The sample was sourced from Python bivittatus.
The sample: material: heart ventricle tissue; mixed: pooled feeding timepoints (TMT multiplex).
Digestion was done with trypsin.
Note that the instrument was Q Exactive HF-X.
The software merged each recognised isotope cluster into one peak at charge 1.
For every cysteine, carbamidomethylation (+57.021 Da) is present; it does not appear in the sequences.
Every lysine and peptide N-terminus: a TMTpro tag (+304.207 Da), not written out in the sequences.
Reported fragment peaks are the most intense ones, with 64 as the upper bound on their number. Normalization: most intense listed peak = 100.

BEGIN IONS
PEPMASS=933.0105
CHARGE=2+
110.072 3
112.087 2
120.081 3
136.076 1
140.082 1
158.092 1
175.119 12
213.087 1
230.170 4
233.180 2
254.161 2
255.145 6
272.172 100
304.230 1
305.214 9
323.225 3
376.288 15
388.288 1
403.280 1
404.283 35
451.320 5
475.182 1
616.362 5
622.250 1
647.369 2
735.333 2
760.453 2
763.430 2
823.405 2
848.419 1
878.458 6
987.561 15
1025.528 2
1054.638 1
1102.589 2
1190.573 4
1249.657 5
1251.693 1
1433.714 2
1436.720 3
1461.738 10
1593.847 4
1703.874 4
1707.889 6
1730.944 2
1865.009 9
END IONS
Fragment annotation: 175.119 y1 +R, 272.172 y2 +P, 987.561 y8, 1102.589 y9 +N[Deamidated], 1249.657 y10 +F, 1461.738 y12 +PD, 404.283 b1 +V, 616.362 b3 +PD, 763.430 b4 +F, 878.458 b5 +N[Deamidated], 1025.528 b6 +F, 1251.693 b8 +LL, 1593.847 b11 +LND, 158.092 y1-NH3, 254.161 y2-H2O, 255.145 y2-NH3, 376.288 a1, 1865.009 prec, 213.087 int. PD, 475.182 int. PDFN[Deamidated], 622.250 int. PDFN[Deamidated]F, 735.333 int. PDFN[Deamidated]FL, 112.087 imm(R-NH3), 120.081 imm(F), 305.214 cleaved tag
Top candidate: VPDFN[Deamidated]FLLLNDPR
Probability: 0.99
Close rivals: n/a
PTMs: deamidation on N5 | Elemental formula: C81[13C]7H134N18[15N]2O24 | Precursor error: +0.5 ppm | Bonds covered: 8 of 12 | Protein match: Myozenin-2 (MYOZ2, A0A9F2R268) | Precursor neutral mass: 1864.006 Da | Residues whose order the peaks leave open: P2-D3, L9-D11